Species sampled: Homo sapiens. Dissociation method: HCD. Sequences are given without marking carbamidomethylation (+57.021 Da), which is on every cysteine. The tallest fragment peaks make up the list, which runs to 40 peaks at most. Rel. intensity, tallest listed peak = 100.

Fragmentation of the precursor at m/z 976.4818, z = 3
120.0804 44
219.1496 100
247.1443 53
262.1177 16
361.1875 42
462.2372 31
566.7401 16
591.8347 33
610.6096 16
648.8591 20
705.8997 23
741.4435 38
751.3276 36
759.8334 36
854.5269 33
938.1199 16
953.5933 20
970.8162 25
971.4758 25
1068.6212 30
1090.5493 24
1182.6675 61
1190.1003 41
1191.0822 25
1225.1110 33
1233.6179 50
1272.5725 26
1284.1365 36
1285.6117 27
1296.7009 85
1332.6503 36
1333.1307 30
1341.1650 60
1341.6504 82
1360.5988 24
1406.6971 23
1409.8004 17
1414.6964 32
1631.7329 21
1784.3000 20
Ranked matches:
#1 VFNTSGGSHSGQNSGTLNGGDVINLRPNK, almost certain
Mods: none; Monoisotopic mass: 2926.4282 Da; Intensity explained: 77%; Taxon: Homo sapiens; Observed mass: 2926.424 Da
Peak identities: 120.0804 is imm F, 219.1496 is a2, 247.1443 is b2, 262.1177 is int. FN, 361.1875 is b3, 462.2372 is b4, 591.8347 is y11²⁺, 648.8591 is y12²⁺, 741.4435 is y6, 751.3276 is b16-NH3²⁺, 759.8334 is b16²⁺, 854.5269 is y7, 953.5933 is y8, 970.8162 is prec-NH3³⁺, 1068.6212 is y9, 1182.6675 is y11, 1190.1003 is y24²⁺, 1225.1110 is y25-NH3²⁺, 1233.6179 is y25²⁺, 1284.1365 is y26²⁺, 1285.6117 is b26²⁺, 1296.7009 is y12, 1332.6503 is y27-NH3²⁺, 1341.1650 is y27²⁺, 1360.5988 is b14, 1409.8004 is y13, 1414.6964 is y28²⁺, 1631.7329 is b17